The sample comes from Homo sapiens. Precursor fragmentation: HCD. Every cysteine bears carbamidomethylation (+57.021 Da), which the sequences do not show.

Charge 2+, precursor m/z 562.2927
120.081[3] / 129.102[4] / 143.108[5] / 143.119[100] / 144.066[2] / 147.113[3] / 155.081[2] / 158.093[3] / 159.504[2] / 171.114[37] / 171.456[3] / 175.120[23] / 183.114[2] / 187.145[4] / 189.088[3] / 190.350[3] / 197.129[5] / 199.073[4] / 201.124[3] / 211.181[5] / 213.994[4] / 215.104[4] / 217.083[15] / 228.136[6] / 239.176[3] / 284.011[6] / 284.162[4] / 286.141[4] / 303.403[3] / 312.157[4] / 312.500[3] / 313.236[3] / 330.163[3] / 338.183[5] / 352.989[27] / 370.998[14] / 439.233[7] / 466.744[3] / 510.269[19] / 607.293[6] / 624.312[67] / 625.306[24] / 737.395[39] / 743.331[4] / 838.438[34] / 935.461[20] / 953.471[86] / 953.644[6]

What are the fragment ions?
143.119 (a2) | 158.093 (y1-NH3) | 171.114 (b2) | 175.120 (y1) | 189.088 (DT-CO internal) | 199.073 (DT-H2O internal) | 215.104 (VD internal) | 217.083 (DT internal) | 228.136 (LN internal) | 286.141 (b3) | 338.183 (y2) | 439.233 (y3) | 510.269 (y4) | 607.293 (y5-NH3) | 624.312 (y5) | 737.395 (y6) | 838.438 (y7) | 935.461 (y8-H2O) | 953.471 (y8)

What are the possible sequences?
AVDTLNATYR (99%)

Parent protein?
Protein lin-9 homolog (LIN9, Q5TKA1), residues 244 to 253.

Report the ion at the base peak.
The ion at m/z 143.119 is a2, corresponding to the first 2 residues (AV), charge 1+, minus CO.

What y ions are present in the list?
y1, y2, y3, y4, y5, y6, y7 and y8.